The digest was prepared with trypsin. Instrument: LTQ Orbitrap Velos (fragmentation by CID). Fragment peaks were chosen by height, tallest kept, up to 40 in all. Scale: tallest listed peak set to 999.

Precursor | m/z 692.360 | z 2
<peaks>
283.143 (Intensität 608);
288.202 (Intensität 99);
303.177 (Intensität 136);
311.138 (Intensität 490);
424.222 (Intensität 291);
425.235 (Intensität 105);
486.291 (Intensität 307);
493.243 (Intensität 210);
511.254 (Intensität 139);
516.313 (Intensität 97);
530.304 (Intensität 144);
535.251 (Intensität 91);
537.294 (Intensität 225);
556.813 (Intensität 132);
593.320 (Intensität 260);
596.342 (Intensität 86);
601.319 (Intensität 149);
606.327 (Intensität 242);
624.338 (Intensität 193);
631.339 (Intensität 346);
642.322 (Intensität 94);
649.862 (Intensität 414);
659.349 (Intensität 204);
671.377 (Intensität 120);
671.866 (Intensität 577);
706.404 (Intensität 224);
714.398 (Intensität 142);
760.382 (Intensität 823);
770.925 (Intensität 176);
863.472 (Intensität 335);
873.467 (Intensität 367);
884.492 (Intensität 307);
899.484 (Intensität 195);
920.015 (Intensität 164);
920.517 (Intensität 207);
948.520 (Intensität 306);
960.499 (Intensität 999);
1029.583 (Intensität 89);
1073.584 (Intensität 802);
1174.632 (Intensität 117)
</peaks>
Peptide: FYLSLEDDLLR, very strong
Mods: none
Bond coverage: 7 of 10
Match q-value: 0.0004
Measured neutral mass: 1382.705 Da
Ions assigned:
a2 283.143
y2 288.202
b2 311.138
b3 424.222
b4-H2O 493.243
b4 511.254
y4 516.313
y9^2 537.294
a5 596.342
b5-H2O 606.327
b5 624.338
y5 631.339
y6 760.382
y7 873.467
y8 960.499
y9 1073.584